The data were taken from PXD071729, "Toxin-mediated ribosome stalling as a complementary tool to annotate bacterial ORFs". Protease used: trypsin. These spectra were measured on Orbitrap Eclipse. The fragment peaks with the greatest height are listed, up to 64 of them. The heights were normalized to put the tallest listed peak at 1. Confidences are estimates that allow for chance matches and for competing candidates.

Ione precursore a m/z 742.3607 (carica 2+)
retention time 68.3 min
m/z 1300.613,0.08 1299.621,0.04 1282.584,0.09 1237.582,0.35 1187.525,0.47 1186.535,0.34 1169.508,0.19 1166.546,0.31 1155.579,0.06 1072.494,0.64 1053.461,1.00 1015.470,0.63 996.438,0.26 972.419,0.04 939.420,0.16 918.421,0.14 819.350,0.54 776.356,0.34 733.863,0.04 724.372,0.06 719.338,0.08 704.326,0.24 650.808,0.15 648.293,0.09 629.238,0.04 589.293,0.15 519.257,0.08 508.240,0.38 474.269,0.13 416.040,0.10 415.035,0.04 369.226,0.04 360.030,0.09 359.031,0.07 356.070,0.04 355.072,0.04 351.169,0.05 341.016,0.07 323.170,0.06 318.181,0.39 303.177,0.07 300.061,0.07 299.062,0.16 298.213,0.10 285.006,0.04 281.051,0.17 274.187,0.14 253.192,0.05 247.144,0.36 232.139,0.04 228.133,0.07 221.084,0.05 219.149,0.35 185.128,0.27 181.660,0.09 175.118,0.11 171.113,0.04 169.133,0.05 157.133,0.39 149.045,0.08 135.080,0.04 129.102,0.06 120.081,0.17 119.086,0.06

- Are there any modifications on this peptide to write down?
  Modifications to report: none.

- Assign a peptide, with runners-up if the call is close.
  * FVALGGYGAESEAGR [99%]

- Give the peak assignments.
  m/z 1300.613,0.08[?] 1299.621,0.04[?] 1282.584,0.09[?] 1237.582,0.35[y13] 1187.525,0.47[?] 1186.535,0.34[?] 1169.508,0.19[?] 1166.546,0.31[y12] 1155.579,0.06[?] 1072.494,0.64[?] 1053.461,1.00[y11] 1015.470,0.63[?] 996.438,0.26[y10] 972.419,0.04[?] 939.420,0.16[y9] 918.421,0.14[?] 819.350,0.54[?] 776.356,0.34[y8] 733.863,0.04[?] 724.372,0.06[?] 719.338,0.08[y7] 704.326,0.24[?] 650.808,0.15[?] 648.293,0.09[y6] 629.238,0.04[?] 589.293,0.15[?] 519.257,0.08[y5] 508.240,0.38[?] 474.269,0.13[?] 416.040,0.10[?] 415.035,0.04[?] 369.226,0.04[?] 360.030,0.09[?] 359.031,0.07[?] 356.070,0.04[?] 355.072,0.04[?] 351.169,0.05[y7-H2O(2+)] 341.016,0.07[?] 323.170,0.06[?] 318.181,0.39[b3] 303.177,0.07[y3] 300.061,0.07[?] 299.062,0.16[?] 298.213,0.10[?] 285.006,0.04[?] 281.051,0.17[?] 274.187,0.14[?] 253.192,0.05[?] 247.144,0.36[b2] 232.139,0.04[y2] 228.133,0.07[internal-LGG] 221.084,0.05[?] 219.149,0.35[a2] 185.128,0.27[?] 181.660,0.09[?] 175.118,0.11[y1] 171.113,0.04[?] 169.133,0.05[?] 157.133,0.39[?] 149.045,0.08[?] 135.080,0.04[?] 129.102,0.06[?] 120.081,0.17[imm(F)] 119.086,0.06[?]
Probable co-eluting peptide: ALLNGPVDDDAEVR, 2+, precursor 742.37. Ions: b2 185.128, y2 274.187, b3 298.213, y4 474.269, y5 589.293, y6 704.326, y7 819.350, y8 918.421, y9 1015.470, y10 1072.494, y11 1186.535, y12 1299.621